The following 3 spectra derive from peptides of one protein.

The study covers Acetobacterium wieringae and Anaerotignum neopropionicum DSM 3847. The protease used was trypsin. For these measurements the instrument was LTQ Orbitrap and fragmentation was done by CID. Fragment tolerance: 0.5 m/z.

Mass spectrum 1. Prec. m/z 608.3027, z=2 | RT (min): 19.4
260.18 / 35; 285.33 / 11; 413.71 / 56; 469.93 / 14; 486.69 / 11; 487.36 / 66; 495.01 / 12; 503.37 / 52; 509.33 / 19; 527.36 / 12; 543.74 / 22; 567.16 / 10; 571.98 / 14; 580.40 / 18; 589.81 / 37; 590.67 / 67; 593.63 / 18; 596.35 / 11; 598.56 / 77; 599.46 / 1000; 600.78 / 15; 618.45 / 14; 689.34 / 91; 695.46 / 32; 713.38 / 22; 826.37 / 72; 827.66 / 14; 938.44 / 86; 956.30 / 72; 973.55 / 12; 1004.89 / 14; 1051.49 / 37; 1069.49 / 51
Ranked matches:
  ELFHADNEIK (near certain, 99%)
Peaks accounted for: y2 260.18 | y4 503.37 | y6 689.34 | y7 826.37 | y7 2+ 413.71 | y8 2+ 487.36 | y9 2+ 543.74 | b5 598.56 | b6 713.38 | b8 956.30 | b6-H2O 695.46 | b8-H2O 938.44 | b9-H2O 1051.49 | p-H2O 2+ 599.46

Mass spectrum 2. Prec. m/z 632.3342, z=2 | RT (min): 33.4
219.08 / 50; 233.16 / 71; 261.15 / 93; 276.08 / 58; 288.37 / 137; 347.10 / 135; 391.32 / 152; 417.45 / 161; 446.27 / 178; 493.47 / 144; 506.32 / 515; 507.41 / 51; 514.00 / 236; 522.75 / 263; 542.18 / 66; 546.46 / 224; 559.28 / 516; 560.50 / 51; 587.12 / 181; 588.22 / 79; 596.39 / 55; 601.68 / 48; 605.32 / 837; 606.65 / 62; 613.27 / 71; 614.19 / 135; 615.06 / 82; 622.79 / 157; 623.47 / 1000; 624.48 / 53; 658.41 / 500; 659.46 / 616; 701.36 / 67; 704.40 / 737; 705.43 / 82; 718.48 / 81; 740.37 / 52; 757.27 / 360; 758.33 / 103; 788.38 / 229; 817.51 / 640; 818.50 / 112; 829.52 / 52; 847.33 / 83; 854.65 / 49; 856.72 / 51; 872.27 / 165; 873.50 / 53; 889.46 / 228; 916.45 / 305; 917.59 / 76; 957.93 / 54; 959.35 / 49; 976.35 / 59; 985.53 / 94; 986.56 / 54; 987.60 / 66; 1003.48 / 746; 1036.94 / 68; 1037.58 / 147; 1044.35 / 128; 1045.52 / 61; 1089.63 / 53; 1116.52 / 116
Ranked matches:
  FLNTEIEEIR (near certain, 99%)
Peaks accounted for: y2 288.37 | y3 417.45 | y4 546.46 | y5 659.46 | y6 788.38 | y7 889.46 | y8 1003.48 | y9 1116.52 | y9 2+ 559.28 | b2 261.15 | b5 605.32 | b6 718.48 | b7 847.33 | b8 976.35 | b9 1089.63 | y8-H2O 985.53 | y8-H2O 2+ 493.47 | b6-NH3 701.36 | b7-H2O 829.52 | b8-NH3 959.35 | a2 233.16 | a3 347.10 | p-H2O 2+ 623.47

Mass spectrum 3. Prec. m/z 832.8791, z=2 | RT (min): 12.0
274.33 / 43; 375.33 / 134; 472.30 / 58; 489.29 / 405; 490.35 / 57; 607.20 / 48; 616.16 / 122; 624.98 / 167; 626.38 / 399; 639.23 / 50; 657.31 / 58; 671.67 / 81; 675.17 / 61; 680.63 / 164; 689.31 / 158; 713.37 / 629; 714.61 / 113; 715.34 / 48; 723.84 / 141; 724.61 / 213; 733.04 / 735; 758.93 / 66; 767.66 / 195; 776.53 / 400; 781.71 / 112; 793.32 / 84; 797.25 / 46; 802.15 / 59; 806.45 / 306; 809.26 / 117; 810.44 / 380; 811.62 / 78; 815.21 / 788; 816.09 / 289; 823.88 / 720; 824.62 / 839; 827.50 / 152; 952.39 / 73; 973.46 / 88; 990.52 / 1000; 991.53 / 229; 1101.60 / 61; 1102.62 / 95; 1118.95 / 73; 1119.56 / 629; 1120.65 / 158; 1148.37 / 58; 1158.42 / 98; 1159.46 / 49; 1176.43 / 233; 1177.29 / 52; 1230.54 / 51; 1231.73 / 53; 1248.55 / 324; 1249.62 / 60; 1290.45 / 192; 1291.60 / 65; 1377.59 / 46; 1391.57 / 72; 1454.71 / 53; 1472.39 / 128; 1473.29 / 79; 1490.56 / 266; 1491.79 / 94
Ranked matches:
  LSSEEEYNSHNTVR (near certain, 99%)
Peaks accounted for: y2 274.33 | y3 375.33 | y4 489.29 | y5 626.38 | y6 713.37 | y7 827.50 | y8 990.52 | y9 1119.56 | y10 1248.55 | y10 2+ 624.98 | y11 1377.59 | y11 2+ 689.31 | y12 2+ 733.04 | y13 2+ 776.53 | b6 675.17 | b8 952.39 | b10 1176.43 | b11 1290.45 | b12 1391.57 | b13 1490.56 | y4-NH3 472.30 | y8-NH3 973.46 | y9-H2O 1101.60 | y10-H2O 1230.54 | y12-H2O 2+ 723.84 | b6-H2O 657.31 | b10-H2O 1158.42 | p-H2O 2+ 823.88 | y4 isotope 490.35 | y8 isotope 991.53 | y9 isotope 1120.65 | b10 isotope 1177.29 | y10 isotope 1249.62 | b11 isotope 1291.60

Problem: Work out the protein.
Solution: UDP-glucose 4-epimerase (FXB42_16070, A0A5D0WIC9, Acetobacterium wieringae).

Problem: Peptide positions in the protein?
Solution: FLNTEIEEIR (24-33), ELFHADNEIK (240-249), LSSEEEYNSHNTVR (301-314).

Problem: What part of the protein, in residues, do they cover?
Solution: They cover 34 of 340 residues (10%).